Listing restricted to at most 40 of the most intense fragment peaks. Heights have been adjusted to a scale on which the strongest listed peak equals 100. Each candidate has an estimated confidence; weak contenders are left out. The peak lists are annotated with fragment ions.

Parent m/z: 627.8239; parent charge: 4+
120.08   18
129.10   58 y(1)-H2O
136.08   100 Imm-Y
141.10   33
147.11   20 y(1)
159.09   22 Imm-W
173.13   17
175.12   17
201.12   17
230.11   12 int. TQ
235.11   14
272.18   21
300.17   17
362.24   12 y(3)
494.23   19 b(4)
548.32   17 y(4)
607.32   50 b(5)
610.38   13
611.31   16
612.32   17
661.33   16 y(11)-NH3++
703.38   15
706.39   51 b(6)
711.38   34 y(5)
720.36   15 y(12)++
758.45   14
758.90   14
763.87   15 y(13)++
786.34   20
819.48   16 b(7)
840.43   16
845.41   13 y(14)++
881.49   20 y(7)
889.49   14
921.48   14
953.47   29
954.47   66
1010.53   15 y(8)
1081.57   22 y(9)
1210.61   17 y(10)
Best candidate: VQHELVIYSTQEAEGLYWSKK
Match confidence: secure
Mods: none
Chemical formula: C115H174N28O35
Precursor error: -1.3 ppm
Cleavages seen: 14 of 20
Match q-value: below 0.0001
Taxon: Homo sapiens
Residues whose order the peaks leave open: V1-E4, T10-Q11, G15-L16, S19-K20

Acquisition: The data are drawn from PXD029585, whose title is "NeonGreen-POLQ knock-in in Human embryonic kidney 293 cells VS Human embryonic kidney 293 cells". Biological source: Homo sapiens. Sample conditions: strain: HEK-293T; material: nuclear extract; extract: mNeonGreen-Trap immunoprecipitation. The peptides come from proteins digested with trypsin. Which instrument and fragmentation? Orbitrap Exploris 480 and HCD.